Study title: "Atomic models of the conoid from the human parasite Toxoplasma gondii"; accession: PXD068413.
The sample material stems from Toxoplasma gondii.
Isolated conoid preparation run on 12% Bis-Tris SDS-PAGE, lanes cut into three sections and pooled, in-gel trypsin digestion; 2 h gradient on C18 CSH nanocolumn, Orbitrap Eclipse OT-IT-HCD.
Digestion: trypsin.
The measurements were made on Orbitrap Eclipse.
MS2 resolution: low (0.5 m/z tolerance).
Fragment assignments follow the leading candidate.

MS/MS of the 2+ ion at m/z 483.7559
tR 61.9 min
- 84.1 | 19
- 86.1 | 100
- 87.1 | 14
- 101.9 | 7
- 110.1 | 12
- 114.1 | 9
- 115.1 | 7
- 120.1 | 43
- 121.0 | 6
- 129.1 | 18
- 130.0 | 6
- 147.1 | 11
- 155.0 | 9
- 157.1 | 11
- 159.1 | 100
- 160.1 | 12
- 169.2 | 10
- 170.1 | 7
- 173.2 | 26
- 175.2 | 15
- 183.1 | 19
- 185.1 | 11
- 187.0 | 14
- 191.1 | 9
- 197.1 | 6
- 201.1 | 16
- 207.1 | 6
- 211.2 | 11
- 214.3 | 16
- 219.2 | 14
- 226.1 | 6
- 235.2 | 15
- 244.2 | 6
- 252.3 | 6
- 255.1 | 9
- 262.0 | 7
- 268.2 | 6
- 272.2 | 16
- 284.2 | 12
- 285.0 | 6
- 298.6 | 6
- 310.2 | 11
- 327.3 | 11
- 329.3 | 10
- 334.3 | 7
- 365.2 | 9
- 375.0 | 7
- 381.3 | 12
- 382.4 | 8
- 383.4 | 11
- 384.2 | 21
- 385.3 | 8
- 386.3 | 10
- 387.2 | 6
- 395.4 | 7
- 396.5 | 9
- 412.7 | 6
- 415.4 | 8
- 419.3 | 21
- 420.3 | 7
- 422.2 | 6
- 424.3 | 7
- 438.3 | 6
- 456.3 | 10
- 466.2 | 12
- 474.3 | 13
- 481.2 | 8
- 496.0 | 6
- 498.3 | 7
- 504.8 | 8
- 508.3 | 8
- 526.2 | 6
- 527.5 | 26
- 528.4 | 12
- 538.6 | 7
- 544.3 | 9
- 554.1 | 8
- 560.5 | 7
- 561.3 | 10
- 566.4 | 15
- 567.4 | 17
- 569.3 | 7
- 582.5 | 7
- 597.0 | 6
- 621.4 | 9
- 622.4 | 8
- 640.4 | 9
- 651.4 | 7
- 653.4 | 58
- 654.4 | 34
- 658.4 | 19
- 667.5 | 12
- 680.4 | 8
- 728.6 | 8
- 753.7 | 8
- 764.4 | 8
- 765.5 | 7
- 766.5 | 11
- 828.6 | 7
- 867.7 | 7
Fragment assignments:
- 175.2: y1 +R
- 272.2: y2 +P
- 419.3: y3 +F
- 566.4: y4 +F
- 653.4: y5 +S
- 327.3: y5++
- 766.5: y6 +I
- 201.1: b2 +EA
- 183.1: b2-H2O
- 173.2: a2
- 764.4: a7
- 86.1: imm L/I
- 120.1: imm F
- 420.3: y3 M+1
Match: EAISFFPR [very strong]
Formula: C46H67N11O12 | Calculated mass: 965.4971 Da | Precursor mass error: +0.2 ppm | Explained intensity: 28% | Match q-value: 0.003 | Residues whose order the peaks leave open: E1-A2